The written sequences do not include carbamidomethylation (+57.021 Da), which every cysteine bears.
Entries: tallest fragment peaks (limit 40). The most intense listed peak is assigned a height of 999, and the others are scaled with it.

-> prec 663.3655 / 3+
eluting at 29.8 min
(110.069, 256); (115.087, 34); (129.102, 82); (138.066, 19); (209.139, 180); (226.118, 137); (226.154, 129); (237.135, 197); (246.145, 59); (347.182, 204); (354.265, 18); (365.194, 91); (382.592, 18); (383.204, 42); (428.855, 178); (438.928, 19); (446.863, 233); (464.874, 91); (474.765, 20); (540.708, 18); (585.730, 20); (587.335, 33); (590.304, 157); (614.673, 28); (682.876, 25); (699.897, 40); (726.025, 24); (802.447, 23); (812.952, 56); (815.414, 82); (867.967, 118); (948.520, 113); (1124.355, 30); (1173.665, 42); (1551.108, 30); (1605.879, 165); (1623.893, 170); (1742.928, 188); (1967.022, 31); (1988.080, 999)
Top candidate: HVQPQPQPKPQVQLHVQ (very strong)
Chemical formula: C89H142N28O24 | Theoretical neutral mass: 1987.0752 Da | Error: -0.3 ppm | Bond coverage: 8 of 16 | Protein match: Zyxin (ZYX, Q15942) | Residues whose order the peaks leave open: H1-V2, P4-Q5, P6-Q7, P8-K9, P10-V12, Q13-L14, V16-Q17
Matched peaks: 246.145 y2, 383.204 y3, 948.520 y8, 474.765 y8++, 1173.665 y10, 587.335 y10++, 699.897 y12++, 1623.893 y14, 237.135 b2, 365.194 b3, 590.304 b5, 815.414 b7, 682.876 b12++, 1605.879 b14, 1742.928 b15, 867.967 y15-NH3++, 347.182 b3-H2O, 209.139 a2, 1988.080 precursor, 226.118 internal QP, 226.154 internal PK, 110.069 imm H

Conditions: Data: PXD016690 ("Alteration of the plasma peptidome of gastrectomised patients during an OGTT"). The sample originates from Homo sapiens. Sample conditions: material: blood plasma; extract: acetonitrile precipitation and HLB solid-phase extraction (peptides). Digestion protocol: none (no protease). Source instrument: Q Exactive.